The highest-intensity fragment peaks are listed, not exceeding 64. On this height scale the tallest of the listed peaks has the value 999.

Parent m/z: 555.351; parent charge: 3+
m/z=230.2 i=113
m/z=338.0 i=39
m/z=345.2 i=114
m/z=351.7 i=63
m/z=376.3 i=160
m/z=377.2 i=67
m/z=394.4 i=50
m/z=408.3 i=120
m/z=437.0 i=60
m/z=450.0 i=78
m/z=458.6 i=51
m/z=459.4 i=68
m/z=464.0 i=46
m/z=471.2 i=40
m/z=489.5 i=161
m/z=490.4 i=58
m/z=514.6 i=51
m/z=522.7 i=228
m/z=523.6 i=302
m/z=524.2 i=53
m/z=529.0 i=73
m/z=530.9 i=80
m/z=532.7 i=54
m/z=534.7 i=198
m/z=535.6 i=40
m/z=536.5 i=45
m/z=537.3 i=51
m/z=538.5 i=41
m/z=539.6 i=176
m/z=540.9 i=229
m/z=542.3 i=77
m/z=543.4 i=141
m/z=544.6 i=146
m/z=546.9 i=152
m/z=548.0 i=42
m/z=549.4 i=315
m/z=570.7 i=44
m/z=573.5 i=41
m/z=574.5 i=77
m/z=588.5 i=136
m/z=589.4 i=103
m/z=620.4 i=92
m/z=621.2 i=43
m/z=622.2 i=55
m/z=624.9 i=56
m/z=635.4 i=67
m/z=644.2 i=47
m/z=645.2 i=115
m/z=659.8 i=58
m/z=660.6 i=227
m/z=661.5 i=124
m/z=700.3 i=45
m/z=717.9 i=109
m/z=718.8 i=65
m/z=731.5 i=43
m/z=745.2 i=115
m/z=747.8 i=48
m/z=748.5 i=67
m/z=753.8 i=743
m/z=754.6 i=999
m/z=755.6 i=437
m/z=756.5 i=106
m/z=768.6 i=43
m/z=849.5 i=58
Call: [TMT6plex]-DK[TMT6plex]LTQMLK[TMT6plex]
ID confidence: secure, 99%
Modified residues: a TMT 6/10/11-plex tag on the N-terminus, a TMT 6/10/11-plex tag on K2 and a TMT 6/10/11-plex tag on K8; Calculated mass: 1663.0311 Da; Bonds covered: 6 of 7; Organism: Homo sapiens; Precursor neutral mass: 1663.031 Da; Stretches of unproven order: K2-L3
Peak annotations:
m/z=230.2 i=113 assignment=none
m/z=338.0 i=39 assignment=none
m/z=345.2 i=114 assignment=b1
m/z=351.7 i=63 assignment=none
m/z=376.3 i=160 assignment=y1
m/z=377.2 i=67 assignment=none
m/z=394.4 i=50 assignment=none
m/z=408.3 i=120 assignment=b3++
m/z=437.0 i=60 assignment=none
m/z=450.0 i=78 assignment=none
m/z=458.6 i=51 assignment=none
m/z=459.4 i=68 assignment=none
m/z=464.0 i=46 assignment=none
m/z=471.2 i=40 assignment=none
m/z=489.5 i=161 assignment=y2
m/z=490.4 i=58 assignment=y2 13C
m/z=514.6 i=51 assignment=none
m/z=522.7 i=228 assignment=b5++
m/z=523.6 i=302 assignment=none
m/z=524.2 i=53 assignment=none
m/z=529.0 i=73 assignment=none
m/z=530.9 i=80 assignment=none
m/z=532.7 i=54 assignment=none
m/z=534.7 i=198 assignment=none
m/z=535.6 i=40 assignment=none
m/z=536.5 i=45 assignment=none
m/z=537.3 i=51 assignment=none
m/z=538.5 i=41 assignment=none
m/z=539.6 i=176 assignment=none
m/z=540.9 i=229 assignment=none
m/z=542.3 i=77 assignment=none
m/z=543.4 i=141 assignment=none
m/z=544.6 i=146 assignment=none
m/z=546.9 i=152 assignment=none
m/z=548.0 i=42 assignment=none
m/z=549.4 i=315 assignment=parent-H2O+++
m/z=570.7 i=44 assignment=none
m/z=573.5 i=41 assignment=none
m/z=574.5 i=77 assignment=none
m/z=588.5 i=136 assignment=b6++
m/z=589.4 i=103 assignment=none
m/z=620.4 i=92 assignment=y3
m/z=621.2 i=43 assignment=none
m/z=622.2 i=55 assignment=none
m/z=624.9 i=56 assignment=none
m/z=635.4 i=67 assignment=none
m/z=644.2 i=47 assignment=none
m/z=645.2 i=115 assignment=b7++
m/z=659.8 i=58 assignment=none
m/z=660.6 i=227 assignment=y7++
m/z=661.5 i=124 assignment=none
m/z=700.3 i=45 assignment=none
m/z=717.9 i=109 assignment=none
m/z=718.8 i=65 assignment=none
m/z=731.5 i=43 assignment=none
m/z=745.2 i=115 assignment=none
m/z=747.8 i=48 assignment=none
m/z=748.5 i=67 assignment=y4
m/z=753.8 i=743 assignment=none
m/z=754.6 i=999 assignment=none
m/z=755.6 i=437 assignment=none
m/z=756.5 i=106 assignment=none
m/z=768.6 i=43 assignment=none
m/z=849.5 i=58 assignment=y5

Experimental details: The biological material was derived from Homo sapiens. Protease used: trypsin. Which instrument and fragmentation? Orbitrap Fusion and CID. Fragments were measured at unit resolution, so match them within 0.5 m/z.